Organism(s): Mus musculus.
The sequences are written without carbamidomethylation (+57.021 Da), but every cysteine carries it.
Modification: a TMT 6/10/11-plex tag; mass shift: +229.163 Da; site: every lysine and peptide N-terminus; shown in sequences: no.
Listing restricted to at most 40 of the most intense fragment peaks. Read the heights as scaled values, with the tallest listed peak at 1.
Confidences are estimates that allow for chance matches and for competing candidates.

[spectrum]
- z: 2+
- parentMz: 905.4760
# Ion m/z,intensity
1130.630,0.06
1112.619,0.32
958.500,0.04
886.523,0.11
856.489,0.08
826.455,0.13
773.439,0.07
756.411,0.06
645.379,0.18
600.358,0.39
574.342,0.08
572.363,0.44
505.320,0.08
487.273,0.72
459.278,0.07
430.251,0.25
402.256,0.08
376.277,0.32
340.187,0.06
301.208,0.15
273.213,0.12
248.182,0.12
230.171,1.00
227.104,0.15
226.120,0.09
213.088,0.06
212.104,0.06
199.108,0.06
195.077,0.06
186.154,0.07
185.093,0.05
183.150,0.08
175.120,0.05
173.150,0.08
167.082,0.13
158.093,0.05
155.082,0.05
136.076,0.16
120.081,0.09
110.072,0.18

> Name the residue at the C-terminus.
Lysine, written K.

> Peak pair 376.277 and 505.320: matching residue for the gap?
Observed 129.043, residue mass 129.043, matched to glutamate (E).

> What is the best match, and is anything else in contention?
AEGIPELQAS(+79.97)EK (prob. 99%)

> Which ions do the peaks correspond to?
y1 (376.277) | y2 (505.320) | b1 (301.208) | b2 (430.251) | b3 (487.273) | b4 (600.358) | b6 (826.455) | y3-H3PO4 (574.342) | y4-H3PO4 (645.379) | y5-H3PO4 (773.439) | y6-H3PO4 (886.523) | y8-H3PO4 (1112.619) | a1 (273.213) | a2 (402.256) | a3 (459.278) | a4 (572.363) | parent-H3PO4^2 (856.489) | PE-CO internal (199.108) | PE internal (227.104) | IPE internal (340.187) | whole tag (230.171)

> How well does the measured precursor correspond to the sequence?
Compared with the calculated m/z (905.4736), the error amounts to +2.6 ppm.